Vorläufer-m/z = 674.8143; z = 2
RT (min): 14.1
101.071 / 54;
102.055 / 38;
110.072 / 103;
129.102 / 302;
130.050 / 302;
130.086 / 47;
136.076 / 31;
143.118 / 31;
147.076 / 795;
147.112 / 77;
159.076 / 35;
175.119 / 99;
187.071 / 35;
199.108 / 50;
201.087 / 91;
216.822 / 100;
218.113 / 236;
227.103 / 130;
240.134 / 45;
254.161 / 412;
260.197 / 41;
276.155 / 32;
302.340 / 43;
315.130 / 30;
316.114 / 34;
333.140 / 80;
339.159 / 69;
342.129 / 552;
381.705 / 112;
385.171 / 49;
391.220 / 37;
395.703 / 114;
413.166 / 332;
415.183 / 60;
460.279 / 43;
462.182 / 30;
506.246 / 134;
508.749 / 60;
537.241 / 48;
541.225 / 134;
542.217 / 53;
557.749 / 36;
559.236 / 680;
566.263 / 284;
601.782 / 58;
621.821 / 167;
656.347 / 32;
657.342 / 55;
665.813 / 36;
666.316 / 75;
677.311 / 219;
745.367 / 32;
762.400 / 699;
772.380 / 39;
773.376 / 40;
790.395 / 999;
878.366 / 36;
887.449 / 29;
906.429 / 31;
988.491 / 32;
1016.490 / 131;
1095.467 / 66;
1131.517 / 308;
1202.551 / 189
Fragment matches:
147.076 → y1 +Q
218.113 → y2 +A
333.140 → y3 +D
462.182 → y4 +E
559.236 → y5 +P
1095.467 → y10
254.161 → b2 +RP
391.220 → b3 +H
506.246 → b4 +D
677.311 → b6 +GN
339.159 → b6²⁺
790.395 → b7 +I
395.703 → b7²⁺
887.449 → b8 +P
1016.490 → b9 +E
508.749 → b9²⁺
1131.517 → b10 +D
566.263 → b10²⁺
1202.551 → b11 +A
601.782 → b11²⁺
130.050 → y1-NH3
201.087 → y2-NH3
315.130 → y3-H2O
316.114 → y3-NH3
541.225 → y5-H2O
772.380 → b7-H2O
557.749 → b10-NH3²⁺
762.400 → a7
988.491 → a9
665.813 → prec-H2O²⁺
159.076 → int(DA-CO)
187.071 → int(DA)
199.108 → int(PE-CO)
227.103 → int(PE)
342.129 → int(PED)
413.166 → int(PEDA)
101.071 → Imm-Q
102.055 → Imm-E
110.072 → Imm-H
Proposed peptide: RPHDGNIPEDAQ
Match confidence: 99%
Calculated mass: 1347.6167 Da; Intensity explained: 82%; Cleavages seen: 9 of 11; Protein match: Cyclin-dependent kinases regulatory subunit (QR46_1143, A0A132NXP8); Location: 74-85; Observed mass: 1347.614 Da

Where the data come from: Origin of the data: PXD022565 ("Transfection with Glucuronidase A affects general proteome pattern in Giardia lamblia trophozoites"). In terms of species, the sample is from Giardia duodenalis assemblage B. Sample details: strain: WBC6; material: trophozoites; genotype: wild type (untransfected); medium: modified TYI-S-33. Digestion of the proteins employed trypsin. The fragmentation method was HCD, and the measurements were made on Q Exactive HF.